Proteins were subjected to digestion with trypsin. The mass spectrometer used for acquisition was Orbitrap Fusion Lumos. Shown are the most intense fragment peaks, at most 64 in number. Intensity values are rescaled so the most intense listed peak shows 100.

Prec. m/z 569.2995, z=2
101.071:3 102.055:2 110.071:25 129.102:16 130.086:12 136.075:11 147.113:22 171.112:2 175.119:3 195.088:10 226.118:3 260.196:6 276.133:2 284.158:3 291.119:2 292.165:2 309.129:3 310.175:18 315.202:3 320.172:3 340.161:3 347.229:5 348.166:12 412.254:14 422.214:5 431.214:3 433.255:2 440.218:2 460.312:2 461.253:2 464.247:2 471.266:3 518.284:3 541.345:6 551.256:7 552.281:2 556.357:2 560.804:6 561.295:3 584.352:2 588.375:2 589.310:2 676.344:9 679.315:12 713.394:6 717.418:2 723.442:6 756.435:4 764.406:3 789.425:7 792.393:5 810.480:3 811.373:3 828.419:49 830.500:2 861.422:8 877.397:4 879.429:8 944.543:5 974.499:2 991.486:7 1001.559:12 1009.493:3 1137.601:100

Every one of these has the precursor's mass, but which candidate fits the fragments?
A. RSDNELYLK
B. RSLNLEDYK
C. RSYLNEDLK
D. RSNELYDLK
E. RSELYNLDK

Answer: B

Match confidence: high, 98%
Annotation: 147.113 (y1+) | 310.175 (y2+) | 471.266 (b4+) | 584.352 (b5+) | 713.394 (b6+) | 828.419 (b7+) | 991.486 (b8+) | 129.102 (y1-H2O+) | 130.086 (y1-NH3+) | 292.165 (y2-H2O+) | 556.357 (a5+) | 102.055 (immonium E) | 136.075 (immonium Y)
Probably co-isolated: HGNLEQISIK/2 at m/z 569.82, with 195.088 (b2+) | 260.196 (y2+) | 309.129 (b3+) | 347.229 (y3+) | 422.214 (b4+) | 460.312 (y4+) | 551.256 (b5+) | 679.315 (b6+) | 717.418 (y6+) | 792.393 (b7+) | 830.500 (y7+) | 879.429 (b8+) | 944.543 (y8+) | 1001.559 (y9+)